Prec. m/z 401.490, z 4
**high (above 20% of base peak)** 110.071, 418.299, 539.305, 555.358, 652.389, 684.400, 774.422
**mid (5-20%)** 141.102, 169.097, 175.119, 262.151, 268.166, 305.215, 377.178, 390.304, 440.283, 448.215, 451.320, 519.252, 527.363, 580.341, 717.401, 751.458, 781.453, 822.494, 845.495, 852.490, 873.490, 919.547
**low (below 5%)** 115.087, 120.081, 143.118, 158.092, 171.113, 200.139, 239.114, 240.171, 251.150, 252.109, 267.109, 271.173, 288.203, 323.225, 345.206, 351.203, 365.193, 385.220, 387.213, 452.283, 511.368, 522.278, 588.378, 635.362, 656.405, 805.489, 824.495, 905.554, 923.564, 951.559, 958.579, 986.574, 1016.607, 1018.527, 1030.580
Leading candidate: (tmtpro)-LHEPAVLHNLR
Certainty: near certain
PTMs: a TMTpro tag on the N-terminus
Molecular formula: C66[13C]7H120N20[15N]2O18
Monoisotopic mass: 1601.9326 Da
Cleavages seen: 9 of 10
Measured neutral mass: 1601.931 Da
Termini: one end was not made by the enzyme
Stretches of unproven order: H8-N9
Annotated peaks: 110.07 -> imm H, 141.10 -> internal PA-CO, 143.12 -> internal AV-CO, 158.09 -> y1-NH3, 169.10 -> internal PA, 171.11 -> internal AV, 175.12 -> y1, 239.11 -> internal HE-CO, 251.15 -> internal LH, 252.11 -> internal HN, 267.11 -> internal HE, 268.17 -> internal PAV, 271.17 -> y2-NH3, 288.20 -> y2, 305.22 -> whole tag, 365.19 -> internal LHN, 385.22 -> y3-NH3, 390.30 -> a1, 418.30 -> b1, 522.28 -> y4-NH3, 527.36 -> a2, 539.31 -> y4, 555.36 -> b2, 635.36 -> y5-NH3, 652.39 -> y5, 656.41 -> a3, 684.40 -> b3, 751.46 -> y6, 781.45 -> b4, 822.49 -> y7, 824.50 -> a5, 852.49 -> b5, 919.55 -> y8, 923.56 -> a6, 951.56 -> b6, 1030.58 -> y9-H2O

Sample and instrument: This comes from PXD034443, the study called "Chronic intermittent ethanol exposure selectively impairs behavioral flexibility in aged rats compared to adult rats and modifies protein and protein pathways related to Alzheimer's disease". The sample was prepared from Rattus norvegicus. The sample: material: hippocampus; time: young adult (8 weeks old at start); tmt mix: ethanol gavage and water gavage rats; fraction: 5. The peptides come from proteins digested with trypsin. MS used: Q Exactive HF.